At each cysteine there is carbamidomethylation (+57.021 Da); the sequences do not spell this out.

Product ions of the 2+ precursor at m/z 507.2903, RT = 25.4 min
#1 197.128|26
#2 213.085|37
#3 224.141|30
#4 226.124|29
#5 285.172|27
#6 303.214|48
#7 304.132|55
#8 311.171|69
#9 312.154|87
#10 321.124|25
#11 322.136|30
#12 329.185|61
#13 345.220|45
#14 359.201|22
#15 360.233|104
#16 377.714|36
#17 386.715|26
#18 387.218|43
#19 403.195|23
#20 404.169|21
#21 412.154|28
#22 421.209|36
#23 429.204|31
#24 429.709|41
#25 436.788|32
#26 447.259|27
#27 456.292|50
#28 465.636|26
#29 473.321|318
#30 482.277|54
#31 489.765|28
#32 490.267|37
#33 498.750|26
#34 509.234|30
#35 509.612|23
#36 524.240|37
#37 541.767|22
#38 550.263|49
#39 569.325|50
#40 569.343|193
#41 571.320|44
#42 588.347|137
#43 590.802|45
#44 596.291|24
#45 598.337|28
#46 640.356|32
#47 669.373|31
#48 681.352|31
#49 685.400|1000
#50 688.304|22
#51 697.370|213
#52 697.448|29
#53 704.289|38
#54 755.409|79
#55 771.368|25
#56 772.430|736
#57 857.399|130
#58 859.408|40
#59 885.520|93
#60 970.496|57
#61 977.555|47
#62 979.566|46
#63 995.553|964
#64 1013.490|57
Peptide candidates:
#1 QLSPDLGKR: near certain
PTMs: none
Molecular formula: C43H76N14O14
Mass error: -0.5 ppm
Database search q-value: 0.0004
Protein match: Arginine N-succinyltransferase, beta chain (CCNA_00617, A0A0H3C7E0)
Location: 108-116
Precursor neutral mass: 1012.566 Da
Residues whose order the peaks leave open: K8-R9
Interpreted peaks:
m/z 213.085: internal-PD
m/z 224.141: b2-H2O
m/z 303.214: y2
m/z 311.171: b3-H2O
m/z 312.154: b3-NH3
m/z 329.185: b3
m/z 360.233: y3
m/z 377.714: y7-H2O++
m/z 386.715: y7++
m/z 456.292: y4-NH3
m/z 473.321: y4
m/z 524.240: b5-NH3
m/z 571.320: y5-NH3
m/z 588.347: y5
m/z 685.400: y6
m/z 755.409: y7-NH3
m/z 772.430: y7
m/z 885.520: y8

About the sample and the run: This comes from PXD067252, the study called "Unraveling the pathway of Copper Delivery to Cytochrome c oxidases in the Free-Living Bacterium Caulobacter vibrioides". Sampled organism(s): Caulobacter vibrioides NA1000. Sample details: strain: NA1000; material: whole cells. Protein digestion was performed with trypsin. The data come from timsTOF Pro.